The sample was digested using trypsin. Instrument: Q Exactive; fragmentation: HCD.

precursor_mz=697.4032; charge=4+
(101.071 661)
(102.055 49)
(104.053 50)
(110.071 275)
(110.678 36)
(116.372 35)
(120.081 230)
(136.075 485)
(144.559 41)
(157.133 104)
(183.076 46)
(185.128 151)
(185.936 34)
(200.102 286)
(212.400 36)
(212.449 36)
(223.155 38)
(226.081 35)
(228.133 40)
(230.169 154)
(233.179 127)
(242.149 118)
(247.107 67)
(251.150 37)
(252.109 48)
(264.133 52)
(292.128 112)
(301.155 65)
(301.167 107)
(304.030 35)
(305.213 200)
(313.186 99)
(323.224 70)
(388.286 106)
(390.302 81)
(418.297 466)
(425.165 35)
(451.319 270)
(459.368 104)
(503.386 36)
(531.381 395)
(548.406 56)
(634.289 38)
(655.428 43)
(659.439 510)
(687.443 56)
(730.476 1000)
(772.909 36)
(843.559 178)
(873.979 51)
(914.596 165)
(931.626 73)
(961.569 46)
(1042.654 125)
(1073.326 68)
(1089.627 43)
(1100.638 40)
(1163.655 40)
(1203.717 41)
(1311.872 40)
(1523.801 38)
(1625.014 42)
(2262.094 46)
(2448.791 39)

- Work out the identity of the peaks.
  y1 451.319; y5 961.569; y6 1089.627; b1 418.297; b2 531.381; b3 659.439; b4 730.476; b5 843.559; b6 914.596; b7 1042.654; y3-17 687.443; a1 390.302; a2 503.386; internal AL-28 157.133; internal AL 185.128; internal QA 200.102; internal HL-28 223.155; internal LQ 242.149; internal HL 251.150; internal NH 252.109; internal QY-28 264.133; internal QY 292.128; internal LQA 313.186; imm Q 101.071; imm E 102.055; imm H 110.071; imm Y 136.075; intact tag 305.213

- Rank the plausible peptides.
  (+304.21)-LLQALAQYQNHLQEQPRK(+304.21) (almost certain)

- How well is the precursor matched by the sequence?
  Compared with the calculated m/z (697.4035), the error amounts to -0.4 ppm.

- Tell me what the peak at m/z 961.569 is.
  It is y5 at m/z 961.569: the last 5 residues (EQPRK), charge 1+.